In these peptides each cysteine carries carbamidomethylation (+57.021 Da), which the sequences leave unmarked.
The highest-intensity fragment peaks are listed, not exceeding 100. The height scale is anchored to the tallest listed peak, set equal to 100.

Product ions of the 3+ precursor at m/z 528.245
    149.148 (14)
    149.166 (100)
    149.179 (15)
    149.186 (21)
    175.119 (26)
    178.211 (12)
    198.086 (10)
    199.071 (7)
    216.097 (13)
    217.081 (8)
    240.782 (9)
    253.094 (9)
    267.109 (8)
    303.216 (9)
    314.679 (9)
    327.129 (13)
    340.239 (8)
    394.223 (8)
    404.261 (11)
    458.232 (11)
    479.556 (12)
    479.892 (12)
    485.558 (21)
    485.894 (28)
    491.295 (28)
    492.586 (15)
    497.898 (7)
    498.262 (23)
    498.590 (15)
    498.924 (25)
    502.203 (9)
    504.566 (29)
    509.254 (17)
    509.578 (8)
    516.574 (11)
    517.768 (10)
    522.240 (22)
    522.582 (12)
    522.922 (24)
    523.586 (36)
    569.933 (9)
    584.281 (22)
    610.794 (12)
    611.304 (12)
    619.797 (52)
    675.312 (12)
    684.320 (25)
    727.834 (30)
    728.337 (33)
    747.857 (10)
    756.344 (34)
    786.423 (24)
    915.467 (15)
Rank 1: AGSEADHEGTHSTKR
Confidence: 99%
Modified residues: none | Molecular formula: C62H99N23O26 | Calculated monoisotopic mass: 1581.7132 Da | Share of listed intensity explained: 51% | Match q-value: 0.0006 | Specificity: one end was not made by the enzyme
Peak labels:
y11²⁺ 619.797
y14²⁺ 756.344
y13²⁺ 13C 728.337
y13²⁺ 727.834
y14³⁺ 504.566
y4 491.295
y13³⁺ 13C 485.894
y1 175.119
y12²⁺ 684.320
y7 786.423
y10²⁺ 584.281
precursor-H2O³⁺ 522.240
y13³⁺ 485.558
y8 915.467
b4-H2O 327.129
b3 216.097
y11-H2O²⁺ 610.794
y12-H2O²⁺ 675.312
y8²⁺ 458.232
y3 404.261
b3-H2O 198.086
y9-H2O²⁺ 517.768
y2 303.216
y5²⁺ 314.679

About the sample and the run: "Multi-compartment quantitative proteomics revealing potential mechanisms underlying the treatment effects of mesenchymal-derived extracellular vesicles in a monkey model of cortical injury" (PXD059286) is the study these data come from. Source species: Macaca mulatta. Recorded for this sample: material: depleted plasma; health: cortical injury of primary motor cortex; time: 14 days after injury (before second infusion). The proteins had been digested by trypsin. Which instrument and fragmentation? Orbitrap Fusion Lumos and HCD.